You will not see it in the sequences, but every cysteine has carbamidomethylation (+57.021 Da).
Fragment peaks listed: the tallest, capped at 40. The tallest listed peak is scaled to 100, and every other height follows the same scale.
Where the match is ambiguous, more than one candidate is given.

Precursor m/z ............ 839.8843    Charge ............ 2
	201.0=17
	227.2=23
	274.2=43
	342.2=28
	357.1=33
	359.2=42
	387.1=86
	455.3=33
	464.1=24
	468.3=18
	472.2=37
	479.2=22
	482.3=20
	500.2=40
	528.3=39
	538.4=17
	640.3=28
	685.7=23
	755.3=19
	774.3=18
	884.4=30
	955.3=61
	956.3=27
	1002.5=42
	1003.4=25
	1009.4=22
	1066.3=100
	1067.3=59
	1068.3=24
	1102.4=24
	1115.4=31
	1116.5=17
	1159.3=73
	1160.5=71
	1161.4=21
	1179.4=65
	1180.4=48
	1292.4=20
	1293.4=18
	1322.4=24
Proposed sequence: ADIGYGFAEADTTYGK
Reliability: fairly confident, 90%
Mods: none
Calculated monoisotopic mass: 1677.7522 Da
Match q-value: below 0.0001
Source protein: Small ribosomal subunit protein uS3 (rpsC, D6GQ66)
Position in protein: 181-196
Precursor neutral mass: 1677.754 Da
Order not fixed by the main ion series: A1-G4, A10-T12, T13-K16
Assignments: 1159.3 is y11 | 955.3 is y9 | 357.1 is b4 | 884.4 is y8 | 956.3 is y9+i | 1322.4 is y12 | 1102.4 is y10 | 755.3 is y7 | 468.3 is y4

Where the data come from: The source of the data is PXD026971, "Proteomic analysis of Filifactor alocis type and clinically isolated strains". Taxon: Filifactor alocis. Experimental condition: material: cells; medium: fastidious anaerobe agar; time: 3 days; extract: tryptic digest (PreOmics iST). The peptides come from proteins digested with trypsin. Which instrument and fragmentation? Orbitrap Fusion and HCD. Low-resolution MS/MS; allow 0.5 m/z on fragment masses.